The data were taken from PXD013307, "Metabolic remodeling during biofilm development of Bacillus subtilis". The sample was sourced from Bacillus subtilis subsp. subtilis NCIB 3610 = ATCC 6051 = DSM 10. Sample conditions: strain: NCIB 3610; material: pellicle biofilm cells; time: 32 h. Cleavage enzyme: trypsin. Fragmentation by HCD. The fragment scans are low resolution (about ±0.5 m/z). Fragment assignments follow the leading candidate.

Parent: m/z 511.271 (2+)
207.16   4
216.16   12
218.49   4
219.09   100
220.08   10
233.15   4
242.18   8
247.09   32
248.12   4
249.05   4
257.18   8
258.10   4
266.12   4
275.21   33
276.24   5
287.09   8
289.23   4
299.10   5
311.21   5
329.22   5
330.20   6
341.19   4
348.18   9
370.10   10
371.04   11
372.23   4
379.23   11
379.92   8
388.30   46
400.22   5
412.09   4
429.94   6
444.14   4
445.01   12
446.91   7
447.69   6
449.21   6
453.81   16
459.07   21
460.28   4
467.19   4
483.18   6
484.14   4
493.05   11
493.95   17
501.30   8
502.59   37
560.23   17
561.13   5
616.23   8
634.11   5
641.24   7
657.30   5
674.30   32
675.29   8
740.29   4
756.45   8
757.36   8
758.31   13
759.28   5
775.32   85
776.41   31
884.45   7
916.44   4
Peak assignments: 219.09: a2; 247.09: b2; 257.18: y2-H2O; 275.21: y2; 330.20: b3-H2O; 348.18: b3; 370.10: y3-H2O; 379.23: y7-H2O 2+; 388.30: y3; 444.14: b4-H2O; 445.01: b4-NH3 or y8-H2O 2+; 453.81: y8 2+; 459.07: y4; 502.59: prec-H2O 2+; 560.23: y5; 561.13: y5 isotope; 616.23: b6-H2O; 634.11: b6; 657.30: y6-NH3; 674.30: y6; 675.29: y6 isotope; 757.36: y7-H2O; 758.31: y7-NH3; 759.28: y7-NH3 isotope; 775.32: y7; 776.41: y7 isotope
Possible peptides:
  DMTNTAIKK: 99%
PTMs: none
Matched intensity: 71%
Bonds covered: 7 of 8
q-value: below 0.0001
Protein match: Alkaline phosphatase 3 (phoB, P19405)
Location: 254-262
Precursor neutral mass: 1020.527 Da
Residues the ladder does not order: none